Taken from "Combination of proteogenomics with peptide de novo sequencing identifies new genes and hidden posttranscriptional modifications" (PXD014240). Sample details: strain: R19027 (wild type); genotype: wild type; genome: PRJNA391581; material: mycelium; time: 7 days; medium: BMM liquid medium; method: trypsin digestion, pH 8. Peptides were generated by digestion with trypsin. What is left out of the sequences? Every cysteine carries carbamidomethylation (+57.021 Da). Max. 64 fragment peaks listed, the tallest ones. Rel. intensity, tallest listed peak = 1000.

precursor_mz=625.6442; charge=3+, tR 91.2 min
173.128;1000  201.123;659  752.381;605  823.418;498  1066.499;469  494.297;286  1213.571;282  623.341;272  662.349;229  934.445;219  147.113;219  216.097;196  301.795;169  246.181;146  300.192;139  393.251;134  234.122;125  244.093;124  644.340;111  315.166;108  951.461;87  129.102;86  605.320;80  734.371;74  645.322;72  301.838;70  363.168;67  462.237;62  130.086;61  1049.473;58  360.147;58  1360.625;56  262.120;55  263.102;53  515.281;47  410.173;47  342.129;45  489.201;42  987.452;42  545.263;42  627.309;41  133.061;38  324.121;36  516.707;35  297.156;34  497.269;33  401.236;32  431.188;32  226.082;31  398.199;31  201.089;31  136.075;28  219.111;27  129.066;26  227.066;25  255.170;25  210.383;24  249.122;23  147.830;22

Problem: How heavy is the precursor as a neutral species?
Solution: 1873.911 Da. Working: subtract the proton mass 1.00728 from the m/z, then multiply by 3.

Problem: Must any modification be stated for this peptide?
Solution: No, nothing to report.

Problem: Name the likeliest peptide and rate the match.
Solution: SLVTNFFDQAEETFVK (99%)

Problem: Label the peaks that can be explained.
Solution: 129.102: y1-H2O, 130.086: y1-NH3, 147.113: y1, 173.128: a2, 201.123: b2, 216.097: internal TN, 234.122: internal NF-CO, 244.093: internal DQ, 246.181: y2, 249.122: internal TF, 262.120: internal NF, 263.102: internal FD, 297.156: internal VTN-H2O, 300.192: b3, 315.166: internal VTN, 363.168: internal TNF, 393.251: y3, 401.236: b4, 410.173: internal FFD, 462.237: internal VTNF, 494.297: y4, 497.269: b5-H2O, 515.281: b5, 623.341: y5, 644.340: b6-H2O, 645.322: b6-NH3, 662.349: b6, 734.371: y6-H2O, 752.381: y6, 823.418: y7, 934.445: y8-NH3, 1049.473: y9-NH3, 1066.499: y9, 1213.571: y10

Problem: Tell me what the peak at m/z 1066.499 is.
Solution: m/z 1066.499: y9, the last 9 residues (DQAEETFVK), charge 1+.